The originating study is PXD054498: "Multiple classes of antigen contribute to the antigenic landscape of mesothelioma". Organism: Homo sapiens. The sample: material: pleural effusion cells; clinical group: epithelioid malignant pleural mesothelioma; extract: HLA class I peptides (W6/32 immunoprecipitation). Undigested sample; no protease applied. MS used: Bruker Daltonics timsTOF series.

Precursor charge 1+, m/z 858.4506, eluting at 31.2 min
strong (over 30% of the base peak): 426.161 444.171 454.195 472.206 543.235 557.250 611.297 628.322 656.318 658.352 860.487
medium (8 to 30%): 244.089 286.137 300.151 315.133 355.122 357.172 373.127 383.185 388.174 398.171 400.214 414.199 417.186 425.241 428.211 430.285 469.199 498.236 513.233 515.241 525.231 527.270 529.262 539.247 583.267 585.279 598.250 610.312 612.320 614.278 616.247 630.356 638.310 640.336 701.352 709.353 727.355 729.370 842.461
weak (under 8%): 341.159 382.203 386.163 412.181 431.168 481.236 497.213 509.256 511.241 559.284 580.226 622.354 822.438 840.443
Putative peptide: VEAGDAIAL 0.75; else VEAQEVAL 0.20
More than one sequence is compatible with the scan.
Measured neutral mass: 857.443 Da
Interpreted peaks (best match): 244.089 is internal-AGD | 300.151 is b3 | 357.172 is b4 | 373.127 is internal-EAGD | 454.195 is b5-H2O | 472.206 is b5 | 515.241 is a6 | 525.231 is b6-H2O | 543.235 is b6 | 612.320 is y7-H2O | 628.322 is a7 | 638.310 is b7-H2O | 656.318 is b7 | 709.353 is b8-H2O | 727.355 is b8 | 840.443 is prec-H2O